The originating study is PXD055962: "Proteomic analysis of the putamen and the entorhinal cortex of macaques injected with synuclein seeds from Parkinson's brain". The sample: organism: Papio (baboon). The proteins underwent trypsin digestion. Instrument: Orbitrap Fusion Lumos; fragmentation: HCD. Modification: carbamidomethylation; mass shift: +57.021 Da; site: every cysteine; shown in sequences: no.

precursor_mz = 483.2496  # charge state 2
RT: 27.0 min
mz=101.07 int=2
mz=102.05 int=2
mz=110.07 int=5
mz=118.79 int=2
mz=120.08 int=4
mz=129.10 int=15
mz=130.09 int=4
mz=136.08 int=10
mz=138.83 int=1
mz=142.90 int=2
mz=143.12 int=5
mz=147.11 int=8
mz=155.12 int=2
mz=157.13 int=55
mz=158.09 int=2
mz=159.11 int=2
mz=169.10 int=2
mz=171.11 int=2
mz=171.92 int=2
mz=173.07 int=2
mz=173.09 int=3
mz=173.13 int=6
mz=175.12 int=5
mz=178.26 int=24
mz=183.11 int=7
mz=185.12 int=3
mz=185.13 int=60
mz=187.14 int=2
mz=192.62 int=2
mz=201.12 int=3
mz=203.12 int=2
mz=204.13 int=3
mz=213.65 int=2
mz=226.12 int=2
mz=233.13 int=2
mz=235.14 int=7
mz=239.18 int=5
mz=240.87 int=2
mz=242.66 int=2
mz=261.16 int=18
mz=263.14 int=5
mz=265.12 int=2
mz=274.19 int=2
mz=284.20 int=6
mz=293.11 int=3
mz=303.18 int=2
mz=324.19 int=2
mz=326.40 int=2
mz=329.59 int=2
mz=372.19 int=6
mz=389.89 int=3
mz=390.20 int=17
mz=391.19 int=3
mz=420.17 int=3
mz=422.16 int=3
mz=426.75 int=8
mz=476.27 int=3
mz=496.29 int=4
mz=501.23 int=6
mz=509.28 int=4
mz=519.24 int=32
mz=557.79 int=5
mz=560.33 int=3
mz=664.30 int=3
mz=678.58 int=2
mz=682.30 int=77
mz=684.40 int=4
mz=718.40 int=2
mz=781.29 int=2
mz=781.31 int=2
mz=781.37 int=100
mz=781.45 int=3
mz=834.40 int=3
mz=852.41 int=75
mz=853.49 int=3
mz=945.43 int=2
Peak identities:
y(1)	147.11
y(2)	204.13
y(3)	261.16
y(4)	390.20
y(5)	519.24
y(6)	682.30
y(7)	781.37
y(7) 2+	391.19
y(8)	852.41
b(2)	185.13
b(3)	284.20
y(1)-H2O	129.10
y(1)-NH3	130.09
y(4)-H2O	372.19
y(5)-H2O	501.23
y(6)-H2O	664.30
y(8)-H2O	834.40
a(2)	157.13
int AV-CO	143.12
int AV	171.11
int VY-CO	235.14
int VY	263.14
int YE-CO	265.12
int YE	293.11
int YEE	422.16
Imm-E	102.05
Imm-Y	136.08
Possible peptides:
- IAVYEEGGK 99%
Theoretical neutral mass: 964.4866 Da
Precursor error: -2.0 ppm
Bond coverage: 8 of 8
Protein: 1-phosphatidylinositol 4,5-bisphosphate phosphodiesterase (PLCB1, A0A096NVH5)
Residues: 747-755
Neutral mass: 964.485 Da
Order not shown by the fragments: none